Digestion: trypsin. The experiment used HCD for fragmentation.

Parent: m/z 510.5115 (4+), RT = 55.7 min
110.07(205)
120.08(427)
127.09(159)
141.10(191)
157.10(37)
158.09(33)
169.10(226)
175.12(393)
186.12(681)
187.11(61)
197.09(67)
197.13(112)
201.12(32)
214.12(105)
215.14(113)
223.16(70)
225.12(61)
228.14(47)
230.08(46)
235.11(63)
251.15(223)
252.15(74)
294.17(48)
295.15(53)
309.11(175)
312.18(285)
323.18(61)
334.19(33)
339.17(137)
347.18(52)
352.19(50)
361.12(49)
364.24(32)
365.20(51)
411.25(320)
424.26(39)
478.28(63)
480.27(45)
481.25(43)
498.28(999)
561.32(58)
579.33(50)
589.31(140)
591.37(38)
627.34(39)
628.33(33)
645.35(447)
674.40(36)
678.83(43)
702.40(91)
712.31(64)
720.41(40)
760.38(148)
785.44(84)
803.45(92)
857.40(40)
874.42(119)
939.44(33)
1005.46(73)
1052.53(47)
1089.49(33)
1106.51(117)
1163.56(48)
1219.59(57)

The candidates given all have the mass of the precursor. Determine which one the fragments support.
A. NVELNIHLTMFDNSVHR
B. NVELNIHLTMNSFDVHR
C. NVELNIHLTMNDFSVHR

C fits best. In terms of matched b and y ions, the counts are 10 for A, 10 for B and 13 for C.

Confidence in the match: 99%
Peak identities: y4 (498.28), a2 (186.12), y5 (645.35), Imm-F (120.08), y1 (175.12), y3 (411.25), y2 (312.18), int SV-18 (169.10), int IH (251.15), Imm-H (110.07), y6 (760.38), y7 (874.42), y9 (1106.51), int LT (215.14), int LT-18 (197.13), b2 (214.12), y8 (1005.46), int IH-28 (223.16), b2-17 (197.09), int LNIH (478.28), int FS (235.11), y5^2 (323.18), int SV (187.11), y10 (1219.59), y2-17 (295.15), int NIH (365.20), int MND (361.12), y2-18 (294.17), int LN (228.14), int ND (230.08), y4-18 (480.27), y4-17 (481.25), y11^2 (678.83), y7-17 (857.40), y5-18 (627.34), y1-17 (158.09), int IHL (364.24)